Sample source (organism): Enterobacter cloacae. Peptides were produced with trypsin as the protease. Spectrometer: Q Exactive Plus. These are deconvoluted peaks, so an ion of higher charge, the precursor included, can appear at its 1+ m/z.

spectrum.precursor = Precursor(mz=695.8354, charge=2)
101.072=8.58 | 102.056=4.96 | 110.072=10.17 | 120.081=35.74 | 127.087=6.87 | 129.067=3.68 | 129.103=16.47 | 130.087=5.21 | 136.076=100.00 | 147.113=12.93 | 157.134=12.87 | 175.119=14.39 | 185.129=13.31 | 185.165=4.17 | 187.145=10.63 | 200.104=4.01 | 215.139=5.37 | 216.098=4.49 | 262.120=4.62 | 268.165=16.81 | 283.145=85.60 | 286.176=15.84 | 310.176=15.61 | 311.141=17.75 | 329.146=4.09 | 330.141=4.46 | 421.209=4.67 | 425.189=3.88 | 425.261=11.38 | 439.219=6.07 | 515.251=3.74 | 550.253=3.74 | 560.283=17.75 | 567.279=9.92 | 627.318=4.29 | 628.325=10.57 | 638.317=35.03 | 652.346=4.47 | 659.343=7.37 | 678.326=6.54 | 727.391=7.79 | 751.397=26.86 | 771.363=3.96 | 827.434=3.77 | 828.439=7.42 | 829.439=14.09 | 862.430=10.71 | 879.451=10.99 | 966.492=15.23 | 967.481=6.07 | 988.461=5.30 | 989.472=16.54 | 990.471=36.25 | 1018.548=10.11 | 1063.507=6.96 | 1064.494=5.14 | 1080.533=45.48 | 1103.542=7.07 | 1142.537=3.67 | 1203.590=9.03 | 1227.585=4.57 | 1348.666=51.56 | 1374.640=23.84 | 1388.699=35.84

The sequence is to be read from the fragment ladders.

Precursor m/z 695.8354, charge 2+, neutral mass 1389.656 Da.

y series, read from the C-terminus, starting from water plus a proton (19.018):
y1 147.113: +128.095 = K
y2 310.176: +163.063 = Y
y3 439.219: +129.043 = E
y4 567.279: +128.060 = Q
y5 638.317: +71.038 = A
y6 751.397: +113.080 = L/I
y7 879.451: +128.054 = Q
y8 966.492: +87.041 = S
y9 1080.533: +114.041 = N
y10 1227.585: +147.052 = F
Final y -> MH+: 163.08 = Y

The b series goes from the N-terminus, and its starting value is a proton (1.007):
b2 311.141: +310.134 = tentatively F + Y, order unknown
b3 425.189: +114.048 = N

Record: peptide YFNSQIAQEYK, matched; mass 1389.656 Da, calculated. The ladders do not distinguish L from I.

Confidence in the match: 99%
Marked peaks: 101.072 = Imm-Q, 102.056 = Imm-E, 120.081 = Imm-F, 129.103 = y1-H2O, 130.087 = y1-NH3, 136.076 = Imm-Y, 147.113 = y1, 157.134 = internal IA-CO, 185.129 = internal IA, 200.104 = internal AQ, 216.098 = internal SQ, 262.120 = internal FN, 283.145 = a2, 310.176 = y2, 311.141 = b2, 329.146 = internal AQE, 330.141 = internal NSQ, 421.209 = y3-H2O, 425.189 = b3, 439.219 = y3, 550.253 = y4-NH3, 567.279 = y4, 638.317 = y5, 751.397 = y6, 862.430 = y7-NH3, 879.451 = y7, 966.492 = y8, 1063.507 = y9-NH3, 1080.533 = y9, 1227.585 = y10